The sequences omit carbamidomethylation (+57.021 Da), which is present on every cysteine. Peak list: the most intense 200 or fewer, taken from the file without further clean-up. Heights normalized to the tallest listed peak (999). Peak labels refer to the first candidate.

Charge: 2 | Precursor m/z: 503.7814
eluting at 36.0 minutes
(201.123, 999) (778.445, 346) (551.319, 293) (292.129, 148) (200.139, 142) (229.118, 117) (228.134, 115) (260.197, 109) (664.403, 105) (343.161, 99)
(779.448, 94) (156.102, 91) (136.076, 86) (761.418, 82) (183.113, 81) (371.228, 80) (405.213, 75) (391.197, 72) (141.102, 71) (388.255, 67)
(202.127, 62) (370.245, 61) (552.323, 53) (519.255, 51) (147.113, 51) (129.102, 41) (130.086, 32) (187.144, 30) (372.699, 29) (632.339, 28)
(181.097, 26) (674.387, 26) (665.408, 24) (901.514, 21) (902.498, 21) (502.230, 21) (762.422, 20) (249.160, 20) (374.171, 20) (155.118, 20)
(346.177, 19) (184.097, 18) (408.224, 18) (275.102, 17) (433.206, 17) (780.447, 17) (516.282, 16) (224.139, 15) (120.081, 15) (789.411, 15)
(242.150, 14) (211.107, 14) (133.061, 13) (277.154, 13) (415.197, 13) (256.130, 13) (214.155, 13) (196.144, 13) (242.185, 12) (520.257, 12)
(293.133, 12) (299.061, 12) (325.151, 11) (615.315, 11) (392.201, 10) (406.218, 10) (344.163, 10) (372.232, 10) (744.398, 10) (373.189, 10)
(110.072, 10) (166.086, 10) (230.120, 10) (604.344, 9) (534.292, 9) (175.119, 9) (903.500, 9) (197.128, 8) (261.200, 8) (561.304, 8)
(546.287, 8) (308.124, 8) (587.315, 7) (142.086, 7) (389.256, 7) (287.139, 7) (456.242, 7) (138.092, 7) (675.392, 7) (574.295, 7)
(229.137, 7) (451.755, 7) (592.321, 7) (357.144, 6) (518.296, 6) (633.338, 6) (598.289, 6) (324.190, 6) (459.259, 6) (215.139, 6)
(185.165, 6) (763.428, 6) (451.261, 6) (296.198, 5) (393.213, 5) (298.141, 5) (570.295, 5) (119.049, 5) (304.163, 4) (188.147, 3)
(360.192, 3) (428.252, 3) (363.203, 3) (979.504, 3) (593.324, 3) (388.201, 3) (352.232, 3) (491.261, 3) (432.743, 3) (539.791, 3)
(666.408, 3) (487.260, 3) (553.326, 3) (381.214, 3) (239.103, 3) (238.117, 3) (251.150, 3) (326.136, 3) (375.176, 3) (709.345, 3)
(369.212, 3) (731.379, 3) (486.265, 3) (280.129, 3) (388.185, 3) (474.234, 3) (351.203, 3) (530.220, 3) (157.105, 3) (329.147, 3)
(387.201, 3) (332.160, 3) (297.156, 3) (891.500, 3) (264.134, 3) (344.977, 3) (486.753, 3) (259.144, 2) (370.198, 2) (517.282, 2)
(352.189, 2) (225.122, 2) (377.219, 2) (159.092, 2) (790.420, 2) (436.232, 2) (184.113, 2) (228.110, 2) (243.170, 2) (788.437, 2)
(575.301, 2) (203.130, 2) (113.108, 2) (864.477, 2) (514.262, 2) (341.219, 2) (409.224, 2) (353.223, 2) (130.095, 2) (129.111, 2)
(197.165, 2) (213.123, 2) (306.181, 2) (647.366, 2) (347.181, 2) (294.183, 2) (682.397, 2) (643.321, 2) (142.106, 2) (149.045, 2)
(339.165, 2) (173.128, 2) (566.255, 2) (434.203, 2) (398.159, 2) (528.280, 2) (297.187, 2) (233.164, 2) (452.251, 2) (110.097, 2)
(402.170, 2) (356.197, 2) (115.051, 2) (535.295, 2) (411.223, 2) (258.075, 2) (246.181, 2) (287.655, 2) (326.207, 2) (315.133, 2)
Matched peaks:
147.113  y1
260.197  y2
388.255  y3
551.319  y4
664.403  y5
778.445  y6
229.118  b2
343.161  b3
456.242  b4
129.102  y1-H2O
130.086  y1-NH3
242.185  y2-H2O
243.170  y2-NH3
370.245  y3-H2O
371.228  y3-NH3
534.292  y4-NH3
324.190  y5-NH3 2+
761.418  y6-NH3
381.214  y6-NH3 2+
211.107  b2-H2O
325.151  b3-H2O
326.136  b3-NH3
201.123  a2
428.252  a4
200.139  int IN-CO
214.155  int QL-CO
228.134  int IN
242.150  int QL
249.160  int IY-CO
264.134  int YQ-CO
277.154  int IY
292.129  int YQ
341.219  int INI
391.197  int NIY
405.213  int IYQ
518.296  int IYQL
519.255  int NIYQ
136.076  immonium Y
202.127  a2 M+1
203.130  a2 M+2
229.137  int IN M+1
230.120  b2 M+1
261.200  y2 M+1
293.133  int YQ M+1
344.163  b3 M+1
372.232  y3-NH3 M+1
389.256  y3 M+1
392.201  int NIY M+1
406.218  int IYQ M+1
520.257  int NIYQ M+1
535.295  y4-NH3 M+1
552.323  y4 M+1
553.326  y4 M+2
665.408  y5 M+1
666.408  y5 M+2
762.422  y6-NH3 M+1
763.428  y6-NH3 M+2
779.448  y6 M+1
780.447  y6 M+2
First choice: DINIYQLK (confidence 99%)
Mods: none; Chemical formula: C46H75N11O14; Error: -1.2 ppm; Backbone bonds with an ion: 6 of 7; Observed mass: 1005.548 Da

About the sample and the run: The sample under study is from Homo sapiens. Fragmentation by HCD.